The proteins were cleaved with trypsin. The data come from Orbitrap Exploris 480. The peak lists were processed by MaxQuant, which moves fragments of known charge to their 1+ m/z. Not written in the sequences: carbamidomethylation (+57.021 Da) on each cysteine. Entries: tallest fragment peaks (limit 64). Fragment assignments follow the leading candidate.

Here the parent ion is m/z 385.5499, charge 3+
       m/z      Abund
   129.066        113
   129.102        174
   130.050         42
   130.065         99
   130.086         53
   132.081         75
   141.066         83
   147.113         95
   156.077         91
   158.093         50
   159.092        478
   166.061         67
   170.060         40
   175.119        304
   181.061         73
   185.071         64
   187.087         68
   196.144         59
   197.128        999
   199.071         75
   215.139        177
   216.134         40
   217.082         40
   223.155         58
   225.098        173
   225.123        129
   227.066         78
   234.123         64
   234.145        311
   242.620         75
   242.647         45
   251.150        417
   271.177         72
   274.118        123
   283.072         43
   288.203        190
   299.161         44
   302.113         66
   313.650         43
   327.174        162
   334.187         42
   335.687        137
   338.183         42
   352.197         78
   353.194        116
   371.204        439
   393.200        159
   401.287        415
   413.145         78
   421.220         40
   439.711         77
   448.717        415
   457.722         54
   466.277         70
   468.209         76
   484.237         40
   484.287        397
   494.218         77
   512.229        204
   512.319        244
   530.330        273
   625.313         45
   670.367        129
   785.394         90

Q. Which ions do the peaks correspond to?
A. b2 251.150, y3 401.287, y1 175.119, y4 530.330, y4-H2O 512.319, b4 512.229, y2 288.203, b3 352.197, b4-H2O 494.218, y2-NH3 271.177, a2 223.155, y1-NH3 158.093, b5 625.313, b3-H2O 334.187, a4 484.237

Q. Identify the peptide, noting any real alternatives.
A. LHTCLELLR (confidence 0.99)

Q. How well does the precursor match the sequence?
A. m/z calculated: 385.5499. Resulting error: +0.1 ppm.

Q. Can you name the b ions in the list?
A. b2, b3, b4 and b5.

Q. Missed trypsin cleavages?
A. It has none.